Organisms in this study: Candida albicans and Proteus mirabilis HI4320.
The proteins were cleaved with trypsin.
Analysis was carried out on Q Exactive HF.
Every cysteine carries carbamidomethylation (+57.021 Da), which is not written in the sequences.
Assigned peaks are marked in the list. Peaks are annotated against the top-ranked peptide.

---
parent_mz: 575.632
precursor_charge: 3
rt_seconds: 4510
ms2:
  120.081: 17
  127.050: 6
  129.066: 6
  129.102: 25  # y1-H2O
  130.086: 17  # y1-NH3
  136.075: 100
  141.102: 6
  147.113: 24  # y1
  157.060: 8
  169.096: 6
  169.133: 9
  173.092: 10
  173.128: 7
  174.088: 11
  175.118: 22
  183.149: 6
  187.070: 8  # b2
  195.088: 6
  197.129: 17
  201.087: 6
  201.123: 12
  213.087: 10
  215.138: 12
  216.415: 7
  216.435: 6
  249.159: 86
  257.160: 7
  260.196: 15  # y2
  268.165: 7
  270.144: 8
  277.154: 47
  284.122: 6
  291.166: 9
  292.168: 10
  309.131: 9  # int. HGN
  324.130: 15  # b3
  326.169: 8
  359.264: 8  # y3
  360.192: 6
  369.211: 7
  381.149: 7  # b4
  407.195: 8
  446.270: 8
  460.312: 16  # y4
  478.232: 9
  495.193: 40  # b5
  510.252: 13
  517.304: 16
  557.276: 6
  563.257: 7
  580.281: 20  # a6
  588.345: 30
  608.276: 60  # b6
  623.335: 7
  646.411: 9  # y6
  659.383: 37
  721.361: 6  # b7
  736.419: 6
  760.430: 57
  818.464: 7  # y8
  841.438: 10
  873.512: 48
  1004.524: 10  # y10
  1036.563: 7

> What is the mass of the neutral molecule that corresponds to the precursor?
It comes to 1723.874 Da, via (m/z − 1.00728) × 3.

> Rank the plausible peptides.
* DAHGNLLADGDSVTVIK [99%]
Probable co-eluting peptide: LYLTAAATAVR (2+, m/z 575.33): y1 175.118, b2 277.154, y4 446.270, y5 517.304, y6 588.345, y7 659.383, y8 760.430, y9 873.512